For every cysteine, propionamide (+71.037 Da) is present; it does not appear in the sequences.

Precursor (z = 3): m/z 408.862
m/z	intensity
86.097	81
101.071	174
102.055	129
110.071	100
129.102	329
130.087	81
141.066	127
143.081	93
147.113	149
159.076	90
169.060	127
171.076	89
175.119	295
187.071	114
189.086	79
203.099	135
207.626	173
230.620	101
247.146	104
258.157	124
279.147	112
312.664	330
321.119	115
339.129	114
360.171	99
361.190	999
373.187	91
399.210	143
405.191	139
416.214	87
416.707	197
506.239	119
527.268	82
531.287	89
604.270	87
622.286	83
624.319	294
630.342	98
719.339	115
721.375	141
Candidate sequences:
1. RTM(+15.99)TPEQM(+15.99)AK: 0.99
Chemical formula: C48H85N15O18S2
Explained intensity: 28%
From protein: Unconventional myosin-VI (MYO6, E1BPK6)
Organism: Bos taurus
Residues the ladder does not order: R1-T2, E6-A9
Ions assigned:
101.071  Imm-Q
102.055  Imm-E
129.102  y1-H2O+
130.087  y1-NH3+
147.113  y1+
203.099  b3++
258.157  b2+
360.171  y6++
405.191  b3+
506.239  b4+
604.270  y5-H2O+
622.286  y5+
719.339  y6+

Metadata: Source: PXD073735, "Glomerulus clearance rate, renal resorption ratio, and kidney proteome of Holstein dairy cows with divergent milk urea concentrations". Origin (species): Bos taurus. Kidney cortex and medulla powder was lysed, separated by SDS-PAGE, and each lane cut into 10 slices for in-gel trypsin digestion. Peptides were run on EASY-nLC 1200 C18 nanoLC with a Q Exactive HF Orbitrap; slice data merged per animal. Experimental condition: strain: German Holstein; material: kidney cortex and medulla; medium: total mixed ration, 15% crude protein. enzyme=trypsin. The instrument in this experiment was Q Exactive HF.